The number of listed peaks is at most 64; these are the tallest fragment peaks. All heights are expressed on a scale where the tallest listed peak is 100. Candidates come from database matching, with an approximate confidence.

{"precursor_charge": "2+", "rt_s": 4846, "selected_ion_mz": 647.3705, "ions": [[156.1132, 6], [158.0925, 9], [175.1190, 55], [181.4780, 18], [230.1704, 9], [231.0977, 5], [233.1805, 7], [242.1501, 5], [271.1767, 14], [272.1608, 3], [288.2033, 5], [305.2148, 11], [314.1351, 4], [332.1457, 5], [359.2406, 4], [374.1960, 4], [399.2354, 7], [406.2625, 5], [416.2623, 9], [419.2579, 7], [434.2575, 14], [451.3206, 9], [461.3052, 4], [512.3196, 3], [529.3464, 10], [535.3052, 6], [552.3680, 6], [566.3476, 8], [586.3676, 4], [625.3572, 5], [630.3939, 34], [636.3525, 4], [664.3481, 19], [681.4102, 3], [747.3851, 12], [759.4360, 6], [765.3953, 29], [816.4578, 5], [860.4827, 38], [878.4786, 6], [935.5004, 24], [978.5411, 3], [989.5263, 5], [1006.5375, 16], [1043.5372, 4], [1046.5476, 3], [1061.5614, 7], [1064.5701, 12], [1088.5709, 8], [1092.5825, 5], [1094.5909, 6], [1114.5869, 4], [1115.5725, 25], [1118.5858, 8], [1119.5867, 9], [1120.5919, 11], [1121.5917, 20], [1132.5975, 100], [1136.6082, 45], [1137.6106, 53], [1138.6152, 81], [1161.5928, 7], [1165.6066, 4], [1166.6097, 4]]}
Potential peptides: {"(tmtpro)-ETETLGALR": 0.99}
PTMs: a TMTpro tag on the N-terminus | Intensity explained: 41% | Bonds covered: 8 of 8 | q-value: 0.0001 | Stretches of unproven order: none
Identified fragments: 158.0925 (y1-NH3), 175.1190 (y1), 242.1501 (internal LGA), 271.1767 (y2-NH3), 272.1608 (internal TLG), 288.2033 (y2), 305.2148 (tag ion), 314.1351 (internal TET-H2O), 332.1457 (internal TET), 359.2406 (y3), 399.2354 (y4-NH3), 406.2625 (a1), 416.2623 (y4), 434.2575 (b1), 512.3196 (y5-NH3), 529.3464 (y5), 535.3052 (b2), 630.3939 (y6), 636.3525 (a3), 664.3481 (b3), 747.3851 (b4-H2O), 759.4360 (y7), 765.3953 (b4), 860.4827 (y8), 878.4786 (b5), 935.5004 (b6), 978.5411 (a7), 1006.5375 (b7)

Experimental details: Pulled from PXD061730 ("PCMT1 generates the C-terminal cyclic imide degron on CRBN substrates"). Species in the dataset: Homo sapiens and Mus musculus. The study tests whether the enzyme PCMT1 forms the C-terminal cyclic imide degron recognised by cereblon (CRBN), and how PCMT1 and CRBN regulate substrates such as GLUL and PPA1. The deposited runs are high-pH fractions of one TMT-multiplexed proteome of hippocampus from wild-type and Crbn knockout mice, with 4 mice per genotype. The sample: run type: fraction series; material: hippocampus; tmt channels: wild type and Crbn knockout mice (4 each); fraction: 14. Proteins were proteolysed with trypsin. The mass spectrometer used was Orbitrap Eclipse, with HCD as the fragmentation method.